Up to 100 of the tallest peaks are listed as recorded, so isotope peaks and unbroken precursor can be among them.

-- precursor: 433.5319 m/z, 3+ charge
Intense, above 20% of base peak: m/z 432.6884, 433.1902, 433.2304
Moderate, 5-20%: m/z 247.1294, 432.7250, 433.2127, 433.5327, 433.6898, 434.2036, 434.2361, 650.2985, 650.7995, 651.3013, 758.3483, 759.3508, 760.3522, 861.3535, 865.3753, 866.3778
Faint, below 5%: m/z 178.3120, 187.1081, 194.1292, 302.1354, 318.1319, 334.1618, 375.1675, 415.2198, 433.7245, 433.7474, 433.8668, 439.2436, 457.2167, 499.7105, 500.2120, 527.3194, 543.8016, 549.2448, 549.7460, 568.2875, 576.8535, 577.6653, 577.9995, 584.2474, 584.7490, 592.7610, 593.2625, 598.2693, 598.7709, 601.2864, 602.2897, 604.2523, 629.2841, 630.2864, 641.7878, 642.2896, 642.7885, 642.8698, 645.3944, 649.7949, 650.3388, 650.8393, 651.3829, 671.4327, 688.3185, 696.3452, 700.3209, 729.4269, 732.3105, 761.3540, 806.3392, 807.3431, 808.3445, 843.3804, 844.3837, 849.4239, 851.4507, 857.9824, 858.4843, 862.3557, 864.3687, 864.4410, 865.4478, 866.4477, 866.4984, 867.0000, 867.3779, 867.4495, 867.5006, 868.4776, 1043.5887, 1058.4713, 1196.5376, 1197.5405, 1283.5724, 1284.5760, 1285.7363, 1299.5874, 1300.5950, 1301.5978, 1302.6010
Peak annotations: prec 3+ at 433.5327, z4 at 439.2436, c4 at 457.2167, c8 2+ at 499.7105, c8 2+ 13C at 500.2120, c9 2+ at 549.2448, c9 2+ 13C at 549.7460, z5 at 568.2875, b10 2+ at 584.2474, b10 2+ 13C at 584.7490, c10 2+ at 592.7610, c10 2+ 13C at 593.2625, z10 2+ at 598.2693, z10 2+ 13C at 598.7709, c5 at 604.2523, prec 2+ at 649.7949, z6 at 696.3452, c6 at 732.3105, z7 at 843.3804, z7+H at 844.3837, c7 at 861.3535, c7 13C at 862.3557, z9 at 1058.4713, z10+H at 1196.5376, z10+H 13C at 1197.5405
Possible identities:
#1 SHSQM(+15.99)QEHVSL (confidence 99%)
Modified residues: oxidation on M5
Calculated monoisotopic mass: 1297.5721 Da
Error: +1.4 ppm
Backbone bonds with an ion: 9 of 10
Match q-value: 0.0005
Neutral mass: 1297.574 Da
Residues whose order the peaks leave open: S3-Q4

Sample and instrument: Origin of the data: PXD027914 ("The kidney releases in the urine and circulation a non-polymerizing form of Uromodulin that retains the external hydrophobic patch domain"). The sample under study is from Homo sapiens. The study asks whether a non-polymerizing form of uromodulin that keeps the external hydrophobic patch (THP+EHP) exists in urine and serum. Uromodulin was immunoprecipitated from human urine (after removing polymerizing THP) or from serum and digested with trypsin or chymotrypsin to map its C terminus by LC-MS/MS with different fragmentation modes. Experimental condition: method: Orbitrap Fusion Lumos, chymotrypsin digest, EThcD. Protein digestion was performed with chymotrypsin. How were the ions fragmented? By EThcD.